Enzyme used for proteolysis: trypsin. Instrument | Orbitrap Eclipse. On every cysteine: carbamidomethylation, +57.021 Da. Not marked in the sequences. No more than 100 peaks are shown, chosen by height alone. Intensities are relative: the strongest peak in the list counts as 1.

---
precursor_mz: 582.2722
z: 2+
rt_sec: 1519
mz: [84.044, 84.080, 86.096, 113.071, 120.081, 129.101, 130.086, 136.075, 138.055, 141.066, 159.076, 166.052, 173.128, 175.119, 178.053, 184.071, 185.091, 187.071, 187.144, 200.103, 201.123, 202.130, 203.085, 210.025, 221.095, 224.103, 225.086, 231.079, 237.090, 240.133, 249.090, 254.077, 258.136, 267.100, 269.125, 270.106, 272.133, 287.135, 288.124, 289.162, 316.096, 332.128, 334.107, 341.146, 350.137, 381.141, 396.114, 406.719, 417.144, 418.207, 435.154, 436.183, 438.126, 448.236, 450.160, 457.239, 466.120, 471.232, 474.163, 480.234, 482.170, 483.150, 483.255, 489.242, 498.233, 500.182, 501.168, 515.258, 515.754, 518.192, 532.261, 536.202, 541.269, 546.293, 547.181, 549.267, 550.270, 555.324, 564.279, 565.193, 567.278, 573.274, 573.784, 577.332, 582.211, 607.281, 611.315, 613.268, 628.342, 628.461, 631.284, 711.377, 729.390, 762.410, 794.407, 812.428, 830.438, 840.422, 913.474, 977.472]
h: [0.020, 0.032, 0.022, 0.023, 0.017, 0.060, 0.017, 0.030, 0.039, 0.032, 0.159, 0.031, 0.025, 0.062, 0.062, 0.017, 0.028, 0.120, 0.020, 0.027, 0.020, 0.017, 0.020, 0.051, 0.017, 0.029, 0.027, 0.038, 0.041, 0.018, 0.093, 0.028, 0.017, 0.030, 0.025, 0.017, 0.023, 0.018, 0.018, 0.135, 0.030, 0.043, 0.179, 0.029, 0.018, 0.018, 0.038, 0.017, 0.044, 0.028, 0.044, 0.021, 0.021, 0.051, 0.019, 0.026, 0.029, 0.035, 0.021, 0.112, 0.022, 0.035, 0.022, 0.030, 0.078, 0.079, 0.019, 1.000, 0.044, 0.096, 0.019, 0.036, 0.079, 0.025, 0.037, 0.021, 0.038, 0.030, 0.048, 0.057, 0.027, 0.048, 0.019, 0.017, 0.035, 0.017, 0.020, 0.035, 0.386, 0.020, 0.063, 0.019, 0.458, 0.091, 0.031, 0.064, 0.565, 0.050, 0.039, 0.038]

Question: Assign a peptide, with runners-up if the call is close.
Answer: N(+0.98)AM(+15.99)TTLPENR (99%)

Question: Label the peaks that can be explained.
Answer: 84.044 [immonium E-H2O] | 86.096 [immonium L/I] | 159.076 [a(2)] | 175.119 [y(1)] | 187.071 [b(2)] | 221.095 [int(M(+15.99)T-CO)] | 231.079 [int(M(+15.99)T-H2O)] | 249.090 [int(M(+15.99)T)] | 270.106 [b(3)-CH4SO] | 272.133 [y(2)-NH3] | 289.162 [y(2)] | 316.096 [b(3)-H2O] | 332.128 [int(M(+15.99)TT-H2O)] | 334.107 [b(3)] | 341.146 [int(PEN)] | 350.137 [int(M(+15.99)TT)] | 406.719 [y(7)-H2O^2+] | 417.144 [b(4)-H2O] | 418.207 [y(3)] | 435.154 [b(4)] | 457.239 [y(8)-CH4SO^2+] | 480.234 [y(8)-H2O^2+] | 489.242 [y(8)^2+] | 498.233 [y(4)-NH3] | 515.258 [y(4)] | 518.192 [b(5)-H2O] | 536.202 [b(5)] | 550.270 [precursor-CH4SO^2+] | 611.315 [y(5)-NH3] | 628.342 [y(5)] | 711.377 [y(6)-H2O] | 729.390 [y(6)] | 812.428 [y(7)-H2O] | 830.438 [y(7)] | 913.474 [y(8)-CH4SO] | 977.472 [y(8)]